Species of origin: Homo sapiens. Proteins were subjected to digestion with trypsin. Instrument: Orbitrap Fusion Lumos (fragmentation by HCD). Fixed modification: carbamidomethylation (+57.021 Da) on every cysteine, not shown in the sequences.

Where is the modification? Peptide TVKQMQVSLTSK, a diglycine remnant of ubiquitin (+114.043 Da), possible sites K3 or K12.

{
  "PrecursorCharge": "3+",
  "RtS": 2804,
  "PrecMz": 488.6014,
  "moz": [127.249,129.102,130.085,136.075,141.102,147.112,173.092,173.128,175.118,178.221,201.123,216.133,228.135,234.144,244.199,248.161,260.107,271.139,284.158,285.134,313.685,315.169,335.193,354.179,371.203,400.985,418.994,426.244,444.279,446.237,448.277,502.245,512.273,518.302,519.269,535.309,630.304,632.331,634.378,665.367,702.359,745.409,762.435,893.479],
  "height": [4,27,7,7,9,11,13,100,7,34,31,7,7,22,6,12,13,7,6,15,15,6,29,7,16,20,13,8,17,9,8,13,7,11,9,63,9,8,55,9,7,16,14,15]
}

Looking at y3 at 335.193, y5 at 535.309 and y6 at 634.378, the match is with K3, not with K12. The modification is assigned to K3: TVK[GG]QMQVSLTSK.

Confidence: 0.99
Peak annotations:
129.102: y1-H2O
130.085: y1-NH3
147.112: y1
173.128: a2
201.123: b2
216.133: y2-H2O
228.135: internal-QV
234.144: y2
260.107: internal-QM
315.169: internal-QVS
335.193: y3
371.203: internal-K[GG]Q
448.277: y4
502.245: internal-K[GG]QM
535.309: y5
630.304: internal-K[GG]QMQ
634.378: y6
702.359: b5
745.409: y7-NH3
762.435: y7
893.479: y8